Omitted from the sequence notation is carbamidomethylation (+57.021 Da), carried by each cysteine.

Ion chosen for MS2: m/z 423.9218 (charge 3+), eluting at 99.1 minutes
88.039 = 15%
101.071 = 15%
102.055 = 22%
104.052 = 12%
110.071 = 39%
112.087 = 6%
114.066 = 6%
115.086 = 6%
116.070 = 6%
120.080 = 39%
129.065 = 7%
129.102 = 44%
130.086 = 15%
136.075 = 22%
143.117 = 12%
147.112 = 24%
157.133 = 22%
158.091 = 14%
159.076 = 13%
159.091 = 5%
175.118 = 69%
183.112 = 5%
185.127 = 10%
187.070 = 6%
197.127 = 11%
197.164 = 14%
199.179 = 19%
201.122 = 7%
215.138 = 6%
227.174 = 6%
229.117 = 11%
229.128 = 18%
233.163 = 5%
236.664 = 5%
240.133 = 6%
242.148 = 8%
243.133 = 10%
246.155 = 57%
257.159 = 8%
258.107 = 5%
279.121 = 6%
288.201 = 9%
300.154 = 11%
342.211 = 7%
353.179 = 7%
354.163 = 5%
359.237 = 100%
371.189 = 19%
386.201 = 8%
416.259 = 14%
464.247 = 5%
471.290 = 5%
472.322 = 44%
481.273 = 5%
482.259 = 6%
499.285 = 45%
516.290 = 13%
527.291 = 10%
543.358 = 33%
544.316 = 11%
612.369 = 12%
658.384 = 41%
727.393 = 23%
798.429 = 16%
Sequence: KQELIDALIAR
Estimated probability: 99%
Modifications: none; Formula: C56H100N16O17; Calculated monoisotopic mass: 1268.7452 Da; Precursor mass error: -1.3 ppm; Explained intensity: 71%; Cleavages seen: 9 of 10; Protein's organism: Sparus aurata; Observed mass: 1268.744 Da; Order not shown by the fragments: K1-Q2
Fragment ions: 359.24: y3, 175.12: y1, 246.16: y2, 499.29: b4, 472.32: y4, 658.38: y6, 120.08: b2-H2O++, 543.36: y5, 727.39: b6, 157.13: internal AL-CO, 102.06: E immonium, 371.19: internal QEL, 199.18: internal LI-CO, 229.13: y2-NH3, 798.43: b7, 101.07: Q immonium, 88.04: D immonium, 158.09: y1-NH3, 159.08: internal DA-CO, 612.37: b5, 229.12: internal ID, 300.15: internal IDA, 185.13: internal AL, 243.13: internal EL, 386.20: b3, 257.16: b2, 353.18: internal QEL-H2O, 201.12: internal ID-CO, 342.21: y3-NH3, 187.07: internal DA, 112.09: R-NH3 immonium, 482.26: b4-NH3, 227.17: internal LI, 240.13: b2-NH3, 215.14: internal EL-CO, 481.27: b4-H2O, 258.11: internal QE, 471.29: a4, 236.66: y4++

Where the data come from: Sample species: Sparus aurata. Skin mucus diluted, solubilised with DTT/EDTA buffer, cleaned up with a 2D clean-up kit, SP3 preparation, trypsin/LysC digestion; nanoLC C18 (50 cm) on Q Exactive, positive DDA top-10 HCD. The sample: material: skin mucus; treatment: hypoxia. Proteolysis: trypsin. Instrument: Q Exactive.